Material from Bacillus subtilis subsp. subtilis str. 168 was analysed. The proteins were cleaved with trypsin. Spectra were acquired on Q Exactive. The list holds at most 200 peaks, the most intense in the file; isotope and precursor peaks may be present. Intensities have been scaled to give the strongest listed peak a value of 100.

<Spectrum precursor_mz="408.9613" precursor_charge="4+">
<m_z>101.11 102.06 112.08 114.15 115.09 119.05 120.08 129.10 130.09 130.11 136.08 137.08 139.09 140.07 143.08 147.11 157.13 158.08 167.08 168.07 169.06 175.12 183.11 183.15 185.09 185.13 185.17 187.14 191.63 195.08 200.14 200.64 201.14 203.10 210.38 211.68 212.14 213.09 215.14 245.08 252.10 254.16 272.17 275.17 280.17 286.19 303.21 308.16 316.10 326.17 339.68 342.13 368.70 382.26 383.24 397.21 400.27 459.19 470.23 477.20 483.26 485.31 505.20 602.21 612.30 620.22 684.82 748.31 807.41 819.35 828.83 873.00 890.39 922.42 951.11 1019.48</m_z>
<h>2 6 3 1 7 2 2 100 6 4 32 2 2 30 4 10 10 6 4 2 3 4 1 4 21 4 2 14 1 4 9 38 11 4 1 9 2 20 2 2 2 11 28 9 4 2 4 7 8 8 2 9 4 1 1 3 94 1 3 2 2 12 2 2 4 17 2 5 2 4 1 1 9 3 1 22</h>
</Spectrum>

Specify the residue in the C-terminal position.
Lysine [K].

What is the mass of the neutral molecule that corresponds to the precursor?
Result 1631.816 Da; calc: (m/z − 1.00728) × 4.

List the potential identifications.
ETLAAKPDEYDPRK
Estimated confidence: 99%

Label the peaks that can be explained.
147.11	y1+
303.21	y2+
400.27	y3+
200.64	y3++
339.68	y5++
807.41	y6+
922.42	y7+
1019.48	y8+
129.10	y1-H2O+
130.09	y1-NH3+
286.19	y2-NH3+
382.26	y3-H2O+
383.24	y3-NH3+
213.09	b2-H2O+
326.17	b3-H2O+
397.21	b4-H2O+
102.06	a1+
203.10	a2+
342.13	internal-PDE
470.23	internal-KPDE
505.20	internal-PDEY
620.22	internal-PDEYD
101.11	imm(K)
136.08	imm(Y)
130.11	y1-H2O+ isotope
137.08	imm(Y) isotope
201.14	y3++ isotope

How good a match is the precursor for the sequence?
The calculated m/z is 408.9612, so the error is +0.4 ppm.